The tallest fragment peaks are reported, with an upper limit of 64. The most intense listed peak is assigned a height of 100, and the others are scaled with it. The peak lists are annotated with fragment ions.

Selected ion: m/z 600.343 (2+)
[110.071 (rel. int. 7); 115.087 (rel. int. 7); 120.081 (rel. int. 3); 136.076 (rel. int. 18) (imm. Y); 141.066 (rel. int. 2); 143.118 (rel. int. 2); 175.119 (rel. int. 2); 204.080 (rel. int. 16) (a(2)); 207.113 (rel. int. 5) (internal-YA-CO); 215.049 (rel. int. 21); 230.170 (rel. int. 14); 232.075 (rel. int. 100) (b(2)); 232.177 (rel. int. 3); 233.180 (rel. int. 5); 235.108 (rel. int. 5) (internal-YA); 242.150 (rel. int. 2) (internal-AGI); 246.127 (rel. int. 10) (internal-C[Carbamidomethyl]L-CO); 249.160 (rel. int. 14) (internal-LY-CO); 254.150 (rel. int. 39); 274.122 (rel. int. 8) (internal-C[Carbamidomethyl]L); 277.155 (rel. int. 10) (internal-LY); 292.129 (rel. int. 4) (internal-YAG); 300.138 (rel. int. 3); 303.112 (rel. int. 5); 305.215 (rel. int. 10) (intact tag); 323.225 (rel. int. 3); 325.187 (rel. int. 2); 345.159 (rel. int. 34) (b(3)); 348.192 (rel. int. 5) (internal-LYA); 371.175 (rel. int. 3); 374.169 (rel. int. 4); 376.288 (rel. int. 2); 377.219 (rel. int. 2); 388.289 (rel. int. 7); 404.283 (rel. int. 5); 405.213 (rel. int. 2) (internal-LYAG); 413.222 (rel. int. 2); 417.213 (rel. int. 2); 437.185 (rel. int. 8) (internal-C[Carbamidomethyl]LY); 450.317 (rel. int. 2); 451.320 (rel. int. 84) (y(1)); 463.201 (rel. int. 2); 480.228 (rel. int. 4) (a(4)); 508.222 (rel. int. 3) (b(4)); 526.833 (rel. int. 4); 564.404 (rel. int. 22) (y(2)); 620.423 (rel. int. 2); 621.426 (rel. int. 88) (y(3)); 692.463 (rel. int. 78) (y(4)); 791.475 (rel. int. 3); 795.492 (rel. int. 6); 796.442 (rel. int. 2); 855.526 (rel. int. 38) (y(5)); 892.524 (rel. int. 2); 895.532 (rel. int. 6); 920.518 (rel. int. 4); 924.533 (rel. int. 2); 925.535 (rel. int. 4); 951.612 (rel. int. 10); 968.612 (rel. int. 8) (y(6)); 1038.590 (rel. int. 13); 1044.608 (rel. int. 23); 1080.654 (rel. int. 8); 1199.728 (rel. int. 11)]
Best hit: AC[Carbamidomethyl]LYAGIK[TMTpro] (prob. 0.99)
Modified residues: carbamidomethylation on C2 and a TMTpro tag on K8
Elemental formula: C48[13C]7H91N11[15N]2O14S
Calculated monoisotopic mass: 1198.6705 Da
Share of listed intensity explained: 70%
From protein: Glutamine synthetase (Glul, P09606)
Position in protein: 182-189
Order taken from the database: A1-C2

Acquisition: The origin of the sample is Rattus norvegicus. Sample conditions: material: hippocampus; time: young adult (8 weeks old at start); tmt mix: ethanol gavage and water gavage rats; fraction: 4. Cleaved with trypsin. MS instrument: Q Exactive HF.